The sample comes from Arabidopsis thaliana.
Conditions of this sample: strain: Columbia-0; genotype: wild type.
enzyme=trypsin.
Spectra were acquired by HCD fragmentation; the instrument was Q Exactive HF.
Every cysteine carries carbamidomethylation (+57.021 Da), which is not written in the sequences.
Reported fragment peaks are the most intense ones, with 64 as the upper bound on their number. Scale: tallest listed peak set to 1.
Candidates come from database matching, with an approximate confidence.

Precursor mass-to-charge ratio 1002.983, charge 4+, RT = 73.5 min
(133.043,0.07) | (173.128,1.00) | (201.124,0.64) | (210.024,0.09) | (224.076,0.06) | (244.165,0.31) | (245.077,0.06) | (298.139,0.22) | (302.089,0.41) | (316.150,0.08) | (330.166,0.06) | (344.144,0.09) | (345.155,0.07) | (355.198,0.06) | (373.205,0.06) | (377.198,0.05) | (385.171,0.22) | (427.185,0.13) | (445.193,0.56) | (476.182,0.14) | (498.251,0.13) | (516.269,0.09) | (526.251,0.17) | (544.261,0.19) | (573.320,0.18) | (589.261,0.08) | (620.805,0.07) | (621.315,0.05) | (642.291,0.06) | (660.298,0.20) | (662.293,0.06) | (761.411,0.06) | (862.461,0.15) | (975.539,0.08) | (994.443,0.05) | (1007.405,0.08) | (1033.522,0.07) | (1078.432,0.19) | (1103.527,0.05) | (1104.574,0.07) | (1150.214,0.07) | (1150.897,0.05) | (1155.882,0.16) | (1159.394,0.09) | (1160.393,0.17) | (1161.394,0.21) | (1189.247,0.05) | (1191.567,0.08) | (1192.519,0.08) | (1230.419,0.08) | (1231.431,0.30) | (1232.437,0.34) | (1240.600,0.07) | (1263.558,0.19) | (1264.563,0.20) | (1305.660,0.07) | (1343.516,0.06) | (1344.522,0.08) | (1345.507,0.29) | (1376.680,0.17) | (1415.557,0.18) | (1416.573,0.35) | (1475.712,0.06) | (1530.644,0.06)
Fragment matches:
377.198: y3
573.320: y5
761.411: y7
862.461: y8
975.539: y9
1104.574: y10
1305.660: y12
1376.680: y13
1033.522: y19^2
1155.882: y32^3
201.124: b2
330.166: b3
445.193: b4
544.261: b5
427.185: b4-H2O
526.251: b5-H2O
173.128: a2
516.269: a5
344.144: internal VED
476.182: internal NMET
Top hit: TVEDVGTNNMETDTLVSHPENHLVANSELTSTPVTEK
Confidence in the match: fairly confident, 90%
Formula: C167H270N46O66S
Monoisotopic mass: 4007.8906 Da
Backbone bonds with an ion: 13 of 36
Precursor neutral mass: 4007.903 Da
Order not shown by the fragments: T1-V2, G6-H18, P19-V24, N26-S27, S31-T32, P33-V34, T35-K37